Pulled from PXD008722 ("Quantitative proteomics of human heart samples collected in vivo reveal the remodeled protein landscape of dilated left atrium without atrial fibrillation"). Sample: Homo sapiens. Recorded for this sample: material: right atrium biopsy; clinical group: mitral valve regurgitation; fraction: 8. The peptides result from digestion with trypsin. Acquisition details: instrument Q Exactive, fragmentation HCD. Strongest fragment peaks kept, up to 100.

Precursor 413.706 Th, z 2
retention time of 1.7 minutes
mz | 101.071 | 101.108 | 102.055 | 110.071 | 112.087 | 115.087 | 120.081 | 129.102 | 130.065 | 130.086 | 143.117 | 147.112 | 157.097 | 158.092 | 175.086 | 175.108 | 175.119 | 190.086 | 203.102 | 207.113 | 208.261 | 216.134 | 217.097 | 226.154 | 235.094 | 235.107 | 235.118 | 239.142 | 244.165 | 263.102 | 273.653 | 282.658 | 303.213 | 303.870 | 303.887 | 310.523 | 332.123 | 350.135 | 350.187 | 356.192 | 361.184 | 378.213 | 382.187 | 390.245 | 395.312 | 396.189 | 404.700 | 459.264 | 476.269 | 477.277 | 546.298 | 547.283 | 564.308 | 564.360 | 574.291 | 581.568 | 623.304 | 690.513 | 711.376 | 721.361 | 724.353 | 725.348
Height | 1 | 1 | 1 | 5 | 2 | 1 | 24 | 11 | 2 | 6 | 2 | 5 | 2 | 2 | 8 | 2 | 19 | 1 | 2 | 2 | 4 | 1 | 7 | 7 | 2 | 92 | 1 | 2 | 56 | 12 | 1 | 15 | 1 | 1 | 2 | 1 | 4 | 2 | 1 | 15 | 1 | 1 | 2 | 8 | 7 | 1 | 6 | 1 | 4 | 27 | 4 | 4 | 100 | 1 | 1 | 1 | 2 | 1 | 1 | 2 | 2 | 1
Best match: DFSSSKR
Match confidence: firm
Mods: none | Molecular formula: C34H55N11O13 | Source protein: Syntaxin-binding protein 1 (STXBP1, P61764) | Position in protein: 309-315 | Order not fixed by the main ion series: none
Assignments: 175.119 = y1 | 303.213 = y2 | 390.245 = y3 | 477.277 = y4 | 239.142 = y4 2+ | 564.308 = y5 | 282.658 = y5 2+ | 711.376 = y6 | 356.192 = y6 2+ | 263.102 = b2 | 350.135 = b3 | 158.092 = y1-NH3 | 459.264 = y4-H2O | 546.298 = y5-H2O | 547.283 = y5-NH3 | 273.653 = y5-H2O 2+ | 332.123 = b3-H2O | 235.107 = a2 | 404.700 = precursor-H2O 2+ | 216.134 = internal SK | 101.108 = immonium K | 112.087 = immonium R-NH3 | 120.081 = immonium F